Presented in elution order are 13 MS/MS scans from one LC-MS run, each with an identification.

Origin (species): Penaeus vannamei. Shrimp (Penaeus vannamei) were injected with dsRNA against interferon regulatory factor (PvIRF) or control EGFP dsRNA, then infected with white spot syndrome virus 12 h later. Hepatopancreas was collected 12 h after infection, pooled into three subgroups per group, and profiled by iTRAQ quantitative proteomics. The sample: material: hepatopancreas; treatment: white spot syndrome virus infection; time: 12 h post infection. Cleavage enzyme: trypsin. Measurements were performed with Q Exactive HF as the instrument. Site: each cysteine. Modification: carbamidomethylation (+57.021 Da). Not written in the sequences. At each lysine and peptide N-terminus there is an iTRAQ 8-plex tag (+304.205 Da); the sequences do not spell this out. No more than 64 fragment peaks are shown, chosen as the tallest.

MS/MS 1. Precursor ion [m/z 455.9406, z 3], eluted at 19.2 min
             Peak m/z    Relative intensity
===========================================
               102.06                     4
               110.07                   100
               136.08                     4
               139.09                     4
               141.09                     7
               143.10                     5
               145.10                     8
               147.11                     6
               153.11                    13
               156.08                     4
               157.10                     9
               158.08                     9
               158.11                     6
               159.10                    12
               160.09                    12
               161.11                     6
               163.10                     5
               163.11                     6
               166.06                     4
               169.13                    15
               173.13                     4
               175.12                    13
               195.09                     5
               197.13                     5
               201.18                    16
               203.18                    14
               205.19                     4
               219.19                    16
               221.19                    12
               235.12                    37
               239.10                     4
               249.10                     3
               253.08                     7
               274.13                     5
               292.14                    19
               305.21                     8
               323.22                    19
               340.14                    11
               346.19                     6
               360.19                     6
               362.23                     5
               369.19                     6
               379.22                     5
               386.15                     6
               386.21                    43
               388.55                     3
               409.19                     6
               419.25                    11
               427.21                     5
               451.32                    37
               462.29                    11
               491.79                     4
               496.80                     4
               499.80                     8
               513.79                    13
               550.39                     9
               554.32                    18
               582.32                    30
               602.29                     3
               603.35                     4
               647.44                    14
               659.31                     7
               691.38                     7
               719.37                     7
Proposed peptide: GGYHPVK - 95%
PTMs: only the fixed ones
Ion assignments: imm H (110.07); imm Y (136.08); b4(2+) (360.19); b1 (362.23); b2 (419.25); y1 (451.32); y2 (550.39); a3 (554.32); b3 (582.32); y3 (647.44); a4 (691.38); b4 (719.37)

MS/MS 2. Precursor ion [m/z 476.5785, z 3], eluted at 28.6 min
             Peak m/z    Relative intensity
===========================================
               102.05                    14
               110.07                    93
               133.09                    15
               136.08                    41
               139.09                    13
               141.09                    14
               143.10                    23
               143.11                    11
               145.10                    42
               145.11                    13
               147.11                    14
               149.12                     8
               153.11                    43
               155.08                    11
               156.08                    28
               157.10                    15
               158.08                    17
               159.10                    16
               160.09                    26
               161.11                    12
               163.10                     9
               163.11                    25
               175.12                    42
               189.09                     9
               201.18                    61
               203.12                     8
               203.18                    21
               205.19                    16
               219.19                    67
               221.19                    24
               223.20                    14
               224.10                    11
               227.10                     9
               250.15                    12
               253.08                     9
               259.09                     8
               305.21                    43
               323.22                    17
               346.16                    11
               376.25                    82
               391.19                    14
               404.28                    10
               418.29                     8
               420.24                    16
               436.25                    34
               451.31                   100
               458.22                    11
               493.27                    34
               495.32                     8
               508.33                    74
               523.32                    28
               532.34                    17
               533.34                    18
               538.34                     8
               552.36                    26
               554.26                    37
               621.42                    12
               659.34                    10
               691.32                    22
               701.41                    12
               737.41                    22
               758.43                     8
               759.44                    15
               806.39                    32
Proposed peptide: AFVDHYTDR - 99%
PTMs: only the fixed ones
Ion assignments: imm H (110.07); imm Y (136.08); y1 (175.12); y5(2+) (346.16); b1 (376.25); y3 (391.19); a2 (495.32); b2 (523.32); y4 (554.26); y5 (691.32); b4 (737.41)

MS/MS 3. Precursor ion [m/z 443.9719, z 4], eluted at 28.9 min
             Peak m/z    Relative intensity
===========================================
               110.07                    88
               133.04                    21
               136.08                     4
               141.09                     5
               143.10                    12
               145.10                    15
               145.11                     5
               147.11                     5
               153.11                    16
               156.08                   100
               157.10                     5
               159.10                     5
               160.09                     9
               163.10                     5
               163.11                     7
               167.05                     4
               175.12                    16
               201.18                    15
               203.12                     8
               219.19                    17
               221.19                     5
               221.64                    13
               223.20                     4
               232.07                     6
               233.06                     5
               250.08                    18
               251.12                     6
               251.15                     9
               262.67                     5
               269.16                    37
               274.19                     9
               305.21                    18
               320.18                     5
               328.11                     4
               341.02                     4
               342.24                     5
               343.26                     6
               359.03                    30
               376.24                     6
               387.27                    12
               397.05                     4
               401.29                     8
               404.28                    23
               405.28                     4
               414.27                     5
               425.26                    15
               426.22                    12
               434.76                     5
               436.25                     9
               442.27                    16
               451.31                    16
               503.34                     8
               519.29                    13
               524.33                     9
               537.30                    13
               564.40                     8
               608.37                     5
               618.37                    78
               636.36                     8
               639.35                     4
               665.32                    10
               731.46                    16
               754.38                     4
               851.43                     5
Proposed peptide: HFMDSPDDHIVR - 99%
PTMs: only the fixed ones
Ion assignments: imm H (110.07); y1 (175.12); b1(2+) (221.64); y4(2+) (262.67); y2 (274.19); whole tag (305.21); y5(2+) (320.18); int. PDD (328.11); y3 (387.27); a1 (414.27); y7(2+) (426.22); b1 (442.27); y4 (524.33); y5 (639.35); y6 (754.38); y7 (851.43)

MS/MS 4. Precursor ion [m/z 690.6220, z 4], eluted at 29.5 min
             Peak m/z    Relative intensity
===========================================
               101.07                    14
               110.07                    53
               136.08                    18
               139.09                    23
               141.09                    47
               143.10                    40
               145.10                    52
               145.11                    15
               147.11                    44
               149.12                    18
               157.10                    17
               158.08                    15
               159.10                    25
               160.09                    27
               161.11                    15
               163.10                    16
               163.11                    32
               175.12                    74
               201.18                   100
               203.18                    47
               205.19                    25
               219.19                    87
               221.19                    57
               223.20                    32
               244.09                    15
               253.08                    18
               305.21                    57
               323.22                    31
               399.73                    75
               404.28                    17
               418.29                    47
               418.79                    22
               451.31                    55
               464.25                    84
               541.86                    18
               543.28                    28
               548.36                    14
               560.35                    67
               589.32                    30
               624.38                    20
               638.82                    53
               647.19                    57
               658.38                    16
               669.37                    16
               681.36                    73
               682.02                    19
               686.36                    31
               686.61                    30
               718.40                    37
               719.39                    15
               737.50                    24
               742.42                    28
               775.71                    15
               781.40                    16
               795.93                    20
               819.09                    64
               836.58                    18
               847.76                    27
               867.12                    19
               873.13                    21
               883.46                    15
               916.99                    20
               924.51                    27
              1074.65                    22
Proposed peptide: LQGDFEGKPHDEAPLRGER - 90%
PTMs: only the fixed ones
Ion assignments: imm Q (101.07); imm H (110.07); y1 (175.12); y7(2+) (399.73); b1 (418.29); y8(2+) (464.25); y13(3+) (589.32); y11(2+) (638.82); y15(3+) (681.36); precursor-NH3(4+) (686.36); precursor-NH3(4+) 13C (686.61); b4 (718.40); b8(2+) (742.42); y18(3+) (781.40); b11(2+) (916.99)

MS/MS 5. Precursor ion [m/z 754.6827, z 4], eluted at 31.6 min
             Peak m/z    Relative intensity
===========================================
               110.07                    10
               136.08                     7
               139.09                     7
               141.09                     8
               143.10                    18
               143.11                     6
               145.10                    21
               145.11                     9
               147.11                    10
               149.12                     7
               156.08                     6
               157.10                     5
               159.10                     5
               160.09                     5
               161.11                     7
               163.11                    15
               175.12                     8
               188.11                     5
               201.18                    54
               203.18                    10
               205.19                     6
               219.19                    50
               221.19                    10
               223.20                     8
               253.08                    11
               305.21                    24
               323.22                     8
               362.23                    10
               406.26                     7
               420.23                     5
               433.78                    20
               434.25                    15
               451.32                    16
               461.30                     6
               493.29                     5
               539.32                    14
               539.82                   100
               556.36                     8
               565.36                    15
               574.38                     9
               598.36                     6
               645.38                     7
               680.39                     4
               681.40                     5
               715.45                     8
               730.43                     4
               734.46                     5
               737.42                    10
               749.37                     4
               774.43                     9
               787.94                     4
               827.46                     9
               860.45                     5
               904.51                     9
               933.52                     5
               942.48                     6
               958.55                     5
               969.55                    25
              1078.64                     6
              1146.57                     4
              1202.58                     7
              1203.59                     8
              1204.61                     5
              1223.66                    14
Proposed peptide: EKPDPNAKPAIDFDNK - 99%
PTMs: only the fixed ones
Ion assignments: a1 (406.26); b2(2+) (433.78); b1 (434.25); y1 (451.32); b4(2+) (539.82); y2 (565.36); b8(3+) (598.36); y3 (680.39); b12(3+) (730.43); y4 (827.46); y5 (942.48); y12(2+) (969.55); b4 (1078.64); y8 (1223.66)

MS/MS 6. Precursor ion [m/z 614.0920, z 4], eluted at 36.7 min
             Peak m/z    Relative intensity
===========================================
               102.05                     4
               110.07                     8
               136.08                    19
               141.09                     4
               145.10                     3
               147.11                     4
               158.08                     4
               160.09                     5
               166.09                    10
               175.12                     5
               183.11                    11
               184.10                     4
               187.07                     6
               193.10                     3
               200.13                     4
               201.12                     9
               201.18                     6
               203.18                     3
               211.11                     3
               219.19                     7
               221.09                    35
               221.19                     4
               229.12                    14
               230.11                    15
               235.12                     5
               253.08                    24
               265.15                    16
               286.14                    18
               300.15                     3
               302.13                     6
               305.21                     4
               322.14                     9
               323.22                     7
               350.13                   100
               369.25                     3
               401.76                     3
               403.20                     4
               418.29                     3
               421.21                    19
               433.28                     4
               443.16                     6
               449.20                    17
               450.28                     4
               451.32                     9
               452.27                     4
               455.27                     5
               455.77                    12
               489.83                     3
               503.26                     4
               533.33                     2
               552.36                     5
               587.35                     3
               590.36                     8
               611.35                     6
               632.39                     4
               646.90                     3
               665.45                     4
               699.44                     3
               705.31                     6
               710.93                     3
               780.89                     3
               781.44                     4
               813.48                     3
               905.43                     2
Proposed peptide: KQISNLQQSISDAEQR - 90%
PTMs: only the fixed ones
Ion assignments: imm E (102.05); y1 (175.12); whole tag (305.21); b1(2+) (369.25); b2(2+) (433.28); b3(2+) (489.83); y4 (503.26); b5(2+) (590.36); b6(2+) (646.90); y6 (705.31); b7(2+) (710.93); y8 (905.43)

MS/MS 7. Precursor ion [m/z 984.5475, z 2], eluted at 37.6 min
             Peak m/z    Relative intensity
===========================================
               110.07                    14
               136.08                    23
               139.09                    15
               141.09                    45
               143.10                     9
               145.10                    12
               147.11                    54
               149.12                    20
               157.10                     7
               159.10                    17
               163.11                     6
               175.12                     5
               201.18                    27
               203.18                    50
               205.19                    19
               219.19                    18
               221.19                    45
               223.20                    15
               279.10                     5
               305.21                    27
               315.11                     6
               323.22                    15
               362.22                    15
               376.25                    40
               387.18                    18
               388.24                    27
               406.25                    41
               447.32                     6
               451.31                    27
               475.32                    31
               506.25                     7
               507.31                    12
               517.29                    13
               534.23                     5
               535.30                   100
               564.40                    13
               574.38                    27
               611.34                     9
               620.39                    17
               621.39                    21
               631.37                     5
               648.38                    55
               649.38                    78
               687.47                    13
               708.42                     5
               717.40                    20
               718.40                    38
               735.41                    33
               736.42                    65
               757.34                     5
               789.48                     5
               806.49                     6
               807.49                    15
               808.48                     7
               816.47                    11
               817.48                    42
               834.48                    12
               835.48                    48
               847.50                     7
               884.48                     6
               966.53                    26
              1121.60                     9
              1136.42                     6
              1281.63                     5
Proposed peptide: AVVICPTDEDLK - 90%
PTMs: only the fixed ones
Ion assignments: b1 (376.25); a2 (447.32); y1 (451.31); b2 (475.32); y2 (564.40); b3 (574.38); b4 (687.47); b5 (847.50); y7 (1121.60); y8 (1281.63)

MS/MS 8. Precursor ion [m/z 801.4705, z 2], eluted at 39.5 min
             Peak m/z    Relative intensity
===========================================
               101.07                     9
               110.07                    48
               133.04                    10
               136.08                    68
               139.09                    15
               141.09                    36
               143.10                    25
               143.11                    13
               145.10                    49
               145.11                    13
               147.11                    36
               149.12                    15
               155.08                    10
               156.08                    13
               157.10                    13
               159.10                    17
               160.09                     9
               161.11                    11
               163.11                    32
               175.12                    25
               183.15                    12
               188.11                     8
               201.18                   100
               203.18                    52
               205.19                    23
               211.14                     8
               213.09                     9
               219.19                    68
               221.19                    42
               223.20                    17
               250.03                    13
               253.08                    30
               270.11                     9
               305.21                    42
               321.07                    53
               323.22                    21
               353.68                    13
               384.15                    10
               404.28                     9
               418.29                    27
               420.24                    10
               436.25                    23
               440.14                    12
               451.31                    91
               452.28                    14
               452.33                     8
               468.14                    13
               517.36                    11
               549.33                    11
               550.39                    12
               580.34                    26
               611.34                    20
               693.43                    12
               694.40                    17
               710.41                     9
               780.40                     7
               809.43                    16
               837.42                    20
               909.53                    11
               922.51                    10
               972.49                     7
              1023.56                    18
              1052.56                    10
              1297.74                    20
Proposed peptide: FQITEEVK - 90%
PTMs: only the fixed ones
Ion assignments: imm Q (101.07); y1 (451.31); b1 (452.28); y2 (550.39); b2 (580.34); b3 (693.43); y5 (909.53); b6 (1052.56)

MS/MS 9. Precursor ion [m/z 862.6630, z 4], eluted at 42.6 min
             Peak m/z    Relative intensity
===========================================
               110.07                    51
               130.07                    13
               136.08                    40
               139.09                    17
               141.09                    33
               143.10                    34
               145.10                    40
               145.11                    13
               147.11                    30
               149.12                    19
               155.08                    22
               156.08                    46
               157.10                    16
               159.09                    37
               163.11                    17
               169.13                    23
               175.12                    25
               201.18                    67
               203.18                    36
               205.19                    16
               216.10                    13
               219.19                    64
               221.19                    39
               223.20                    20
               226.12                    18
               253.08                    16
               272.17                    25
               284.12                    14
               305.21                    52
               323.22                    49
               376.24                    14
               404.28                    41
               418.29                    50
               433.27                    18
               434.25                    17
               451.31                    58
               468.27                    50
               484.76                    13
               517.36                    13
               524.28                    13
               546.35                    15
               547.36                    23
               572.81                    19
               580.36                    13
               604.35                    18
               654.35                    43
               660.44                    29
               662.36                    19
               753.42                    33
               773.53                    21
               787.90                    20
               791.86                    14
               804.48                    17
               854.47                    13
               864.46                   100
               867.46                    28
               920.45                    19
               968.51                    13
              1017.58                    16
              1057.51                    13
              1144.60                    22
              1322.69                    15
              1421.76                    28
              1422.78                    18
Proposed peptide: YWVNTPAGPVWDTQEHSEQM[+15.9949]SGGNLAPR - 90%
PTMs: oxidation on M20
Ion assignments: imm H (110.07); imm Y (136.08); imm W (159.09); y1 (175.12); y2 (272.17); b1 (468.27); b2 (654.35); b3 (753.42); b4 (867.46); b5 (968.51)

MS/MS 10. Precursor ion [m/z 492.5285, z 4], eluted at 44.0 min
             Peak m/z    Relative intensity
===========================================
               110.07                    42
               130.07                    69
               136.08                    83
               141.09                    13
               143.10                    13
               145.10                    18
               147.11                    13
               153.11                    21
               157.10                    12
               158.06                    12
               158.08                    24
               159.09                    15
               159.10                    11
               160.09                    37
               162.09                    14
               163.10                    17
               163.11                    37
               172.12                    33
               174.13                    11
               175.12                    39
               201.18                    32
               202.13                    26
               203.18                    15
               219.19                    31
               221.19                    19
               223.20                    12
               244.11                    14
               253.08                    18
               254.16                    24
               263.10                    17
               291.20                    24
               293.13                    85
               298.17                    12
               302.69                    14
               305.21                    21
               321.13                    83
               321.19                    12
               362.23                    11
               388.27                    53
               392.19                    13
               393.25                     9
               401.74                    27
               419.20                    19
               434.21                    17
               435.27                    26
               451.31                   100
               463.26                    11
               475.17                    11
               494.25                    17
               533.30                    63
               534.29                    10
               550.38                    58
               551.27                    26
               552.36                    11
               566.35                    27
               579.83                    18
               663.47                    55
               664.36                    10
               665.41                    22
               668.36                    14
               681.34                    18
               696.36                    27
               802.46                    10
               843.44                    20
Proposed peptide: GGNYIGWLHVDK - 99%
PTMs: only the fixed ones
Ion assignments: imm H (110.07); imm Y (136.08); imm W (159.09); y4(2+) (401.74); y1 (451.31); int. GWLH (494.25); b3 (533.30); y2 (566.35); y7(2+) (579.83); y3 (665.41); a4 (668.36); b4 (696.36)

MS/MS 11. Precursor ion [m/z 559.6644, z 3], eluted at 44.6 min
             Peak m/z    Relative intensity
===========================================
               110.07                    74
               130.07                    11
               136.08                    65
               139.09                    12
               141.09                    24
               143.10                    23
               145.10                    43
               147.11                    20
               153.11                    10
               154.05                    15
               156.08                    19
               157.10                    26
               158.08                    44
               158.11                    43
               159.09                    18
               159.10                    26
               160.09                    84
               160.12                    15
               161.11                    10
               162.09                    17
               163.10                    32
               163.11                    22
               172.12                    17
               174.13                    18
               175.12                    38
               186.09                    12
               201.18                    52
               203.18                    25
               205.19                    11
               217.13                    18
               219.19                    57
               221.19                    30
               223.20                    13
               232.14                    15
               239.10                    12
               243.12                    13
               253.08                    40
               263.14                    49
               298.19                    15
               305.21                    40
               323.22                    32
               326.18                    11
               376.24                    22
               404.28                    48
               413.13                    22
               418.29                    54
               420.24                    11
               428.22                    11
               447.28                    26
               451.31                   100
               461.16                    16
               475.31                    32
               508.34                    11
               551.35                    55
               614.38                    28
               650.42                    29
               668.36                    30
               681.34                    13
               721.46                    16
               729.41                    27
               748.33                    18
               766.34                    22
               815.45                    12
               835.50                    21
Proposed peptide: VFVANLDYK - 99%
PTMs: only the fixed ones
Ion assignments: imm Y (136.08); b1 (404.28); y1 (451.31); b2 (551.35); y2 (614.38); b3 (650.42); b4 (721.46); y3 (729.41); b5 (835.50)

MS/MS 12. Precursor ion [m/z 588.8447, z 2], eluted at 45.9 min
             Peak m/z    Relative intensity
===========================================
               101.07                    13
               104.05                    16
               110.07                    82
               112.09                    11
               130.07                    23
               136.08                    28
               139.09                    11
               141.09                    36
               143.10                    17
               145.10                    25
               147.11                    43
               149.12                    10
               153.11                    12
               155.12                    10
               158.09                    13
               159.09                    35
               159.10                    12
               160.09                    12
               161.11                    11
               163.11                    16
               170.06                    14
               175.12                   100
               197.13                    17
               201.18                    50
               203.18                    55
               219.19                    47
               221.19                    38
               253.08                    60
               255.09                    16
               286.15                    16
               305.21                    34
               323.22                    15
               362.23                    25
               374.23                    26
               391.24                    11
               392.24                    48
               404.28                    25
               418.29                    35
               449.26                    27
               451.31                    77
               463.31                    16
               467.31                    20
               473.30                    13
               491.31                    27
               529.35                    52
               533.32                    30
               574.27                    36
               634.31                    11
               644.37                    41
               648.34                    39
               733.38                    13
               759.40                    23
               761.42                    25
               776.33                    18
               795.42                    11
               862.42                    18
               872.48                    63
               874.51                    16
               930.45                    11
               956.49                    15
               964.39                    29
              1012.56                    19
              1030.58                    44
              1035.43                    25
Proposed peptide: LDDLLQR - 95%
PTMs: only the fixed ones
Ion assignments: imm Q (101.07); imm R-NH3 (112.09); y1-NH3 (158.09); y1 (175.12); y2-NH3 (286.15); whole tag (305.21); b1 (418.29); y4 (529.35); b2 (533.32); y5 (644.37); b3 (648.34); b4 (761.42); b5 (874.51)

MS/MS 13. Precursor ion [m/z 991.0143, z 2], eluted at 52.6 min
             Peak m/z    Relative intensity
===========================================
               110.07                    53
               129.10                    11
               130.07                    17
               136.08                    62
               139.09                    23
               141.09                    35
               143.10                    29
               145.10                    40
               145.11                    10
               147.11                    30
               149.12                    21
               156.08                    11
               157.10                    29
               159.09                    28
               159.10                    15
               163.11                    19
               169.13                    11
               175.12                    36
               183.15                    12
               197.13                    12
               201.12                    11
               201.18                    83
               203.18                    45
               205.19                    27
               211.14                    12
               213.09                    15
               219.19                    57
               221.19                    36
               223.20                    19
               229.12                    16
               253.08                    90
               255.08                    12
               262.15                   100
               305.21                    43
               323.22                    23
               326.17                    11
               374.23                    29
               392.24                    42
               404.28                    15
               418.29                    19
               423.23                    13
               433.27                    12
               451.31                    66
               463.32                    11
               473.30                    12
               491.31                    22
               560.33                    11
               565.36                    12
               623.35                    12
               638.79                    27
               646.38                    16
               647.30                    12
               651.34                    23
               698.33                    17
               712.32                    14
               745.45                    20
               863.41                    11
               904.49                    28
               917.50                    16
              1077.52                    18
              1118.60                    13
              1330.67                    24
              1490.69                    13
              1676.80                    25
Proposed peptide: SVCPDVDIIMGLDSR - 90%
PTMs: only the fixed ones
Ion assignments: y1 (175.12); y2 (262.15); b1 (392.24); a2 (463.32); b2-H2O (473.30); b2 (491.31); a3 (623.35); b3 (651.34); b5 (863.41); y8 (904.49); b7 (1077.52); y10 (1118.60); y12 (1330.67); y13 (1490.69)